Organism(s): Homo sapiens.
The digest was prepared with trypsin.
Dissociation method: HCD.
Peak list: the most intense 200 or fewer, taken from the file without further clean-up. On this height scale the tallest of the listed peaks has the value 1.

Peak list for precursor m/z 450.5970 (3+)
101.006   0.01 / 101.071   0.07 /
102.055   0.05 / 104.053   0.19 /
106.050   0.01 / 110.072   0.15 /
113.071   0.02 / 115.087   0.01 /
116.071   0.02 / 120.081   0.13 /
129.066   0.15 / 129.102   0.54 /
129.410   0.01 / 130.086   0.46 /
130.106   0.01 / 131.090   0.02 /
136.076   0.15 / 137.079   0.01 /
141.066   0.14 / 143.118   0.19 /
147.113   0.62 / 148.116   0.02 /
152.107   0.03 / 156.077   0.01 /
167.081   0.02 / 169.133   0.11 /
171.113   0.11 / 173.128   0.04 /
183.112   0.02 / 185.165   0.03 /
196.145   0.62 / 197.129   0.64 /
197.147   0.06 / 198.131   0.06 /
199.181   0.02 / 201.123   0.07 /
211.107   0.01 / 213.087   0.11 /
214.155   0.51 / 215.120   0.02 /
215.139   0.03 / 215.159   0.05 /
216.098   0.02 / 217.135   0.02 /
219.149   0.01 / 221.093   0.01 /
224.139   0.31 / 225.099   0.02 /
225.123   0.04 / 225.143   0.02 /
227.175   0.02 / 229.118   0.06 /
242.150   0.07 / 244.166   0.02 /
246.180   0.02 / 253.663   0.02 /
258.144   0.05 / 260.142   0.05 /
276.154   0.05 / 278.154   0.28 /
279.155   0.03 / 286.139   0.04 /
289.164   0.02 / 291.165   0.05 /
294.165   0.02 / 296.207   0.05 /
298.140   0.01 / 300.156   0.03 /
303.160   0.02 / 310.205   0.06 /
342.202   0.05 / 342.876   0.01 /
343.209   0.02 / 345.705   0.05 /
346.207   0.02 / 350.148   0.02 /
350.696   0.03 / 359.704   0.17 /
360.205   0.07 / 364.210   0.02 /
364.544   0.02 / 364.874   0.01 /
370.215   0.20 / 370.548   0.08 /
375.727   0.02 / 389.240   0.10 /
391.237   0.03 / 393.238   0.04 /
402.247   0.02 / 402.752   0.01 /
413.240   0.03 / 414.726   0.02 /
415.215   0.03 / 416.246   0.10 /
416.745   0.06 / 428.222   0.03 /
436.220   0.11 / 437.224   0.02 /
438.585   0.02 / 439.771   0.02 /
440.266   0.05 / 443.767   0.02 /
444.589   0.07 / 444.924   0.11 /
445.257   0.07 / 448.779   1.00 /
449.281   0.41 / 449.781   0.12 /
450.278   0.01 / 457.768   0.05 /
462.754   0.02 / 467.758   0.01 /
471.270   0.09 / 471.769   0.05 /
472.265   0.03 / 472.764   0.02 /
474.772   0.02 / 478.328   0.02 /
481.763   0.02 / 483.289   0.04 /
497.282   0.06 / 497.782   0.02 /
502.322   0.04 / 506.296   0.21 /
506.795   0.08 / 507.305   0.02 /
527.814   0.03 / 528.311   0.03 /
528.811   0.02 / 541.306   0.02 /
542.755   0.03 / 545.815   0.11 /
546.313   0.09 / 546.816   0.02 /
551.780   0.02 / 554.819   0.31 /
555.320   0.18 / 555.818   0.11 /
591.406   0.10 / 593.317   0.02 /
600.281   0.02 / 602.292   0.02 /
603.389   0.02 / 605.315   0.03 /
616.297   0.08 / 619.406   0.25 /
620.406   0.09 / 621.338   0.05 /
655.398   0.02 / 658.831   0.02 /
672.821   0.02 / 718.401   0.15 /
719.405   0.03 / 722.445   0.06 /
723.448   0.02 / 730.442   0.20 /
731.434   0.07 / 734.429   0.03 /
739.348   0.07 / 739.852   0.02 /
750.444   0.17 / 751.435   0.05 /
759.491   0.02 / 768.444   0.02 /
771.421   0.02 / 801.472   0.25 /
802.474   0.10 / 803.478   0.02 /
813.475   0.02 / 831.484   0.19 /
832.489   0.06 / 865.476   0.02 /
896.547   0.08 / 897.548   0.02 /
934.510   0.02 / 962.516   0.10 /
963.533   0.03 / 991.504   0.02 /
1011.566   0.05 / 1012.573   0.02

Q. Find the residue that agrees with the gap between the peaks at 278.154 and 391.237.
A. It works out to 113.083, which fits leucine or isoleucine (L/I) (residue mass 113.084).

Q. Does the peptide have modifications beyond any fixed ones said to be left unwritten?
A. Yes - deamidation on N4.

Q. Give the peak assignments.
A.
147.113	y1 +K
278.154	y2 +M
391.237	y3 +I
603.389	y5 +VL
759.491	y6 +R
896.547	y7 +H
448.779	y7++
1011.566	y8 +N[Deamidated]
506.296	y8++
554.819	y9++ +P
370.215	y9+++
242.150	b2 +QL
129.102	y1-H2O
130.086	y1-NH3
260.142	y2-H2O
440.266	y7-NH3++
224.139	b2-H2O
225.123	b2-NH3
436.220	b4-H2O
414.726	b7-H2O++
415.215	b7-NH3++
471.270	b8-H2O++
527.814	b9-H2O++
101.071	a1
214.155	a2
444.589	p-H2O+++
444.924	p-NH3+++
199.181	int LI-CO
213.087	int PN[Deamidated]
227.175	int LI
294.165	int HR
350.148	int PN[Deamidated]H
393.238	int HRV
605.315	int PN[Deamidated]HRV
718.401	int PN[Deamidated]HRVL
104.053	imm M
110.072	imm H
130.106	y1-H2O isotope
131.090	y1-NH3 isotope
148.116	y1 isotope
215.159	a2 isotope
225.143	b2-H2O isotope
279.155	y2 isotope
370.548	y9+++ isotope
437.224	b4-H2O isotope
445.257	p-NH3+++ isotope
449.281	y7++ isotope
449.781	y7++ 2nd isotope
471.769	b8-H2O++ isotope
506.795	y8++ isotope
528.311	b9-H2O++ isotope
528.811	b9-H2O++ 2nd isotope
555.320	y9++ isotope
555.818	y9++ 2nd isotope
719.405	int PN[Deamidated]HRVL isotope
897.548	y7 isotope
1012.573	y8 isotope

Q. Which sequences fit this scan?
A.
1. QLPN[Deamidated]HRVLIMK | 0.99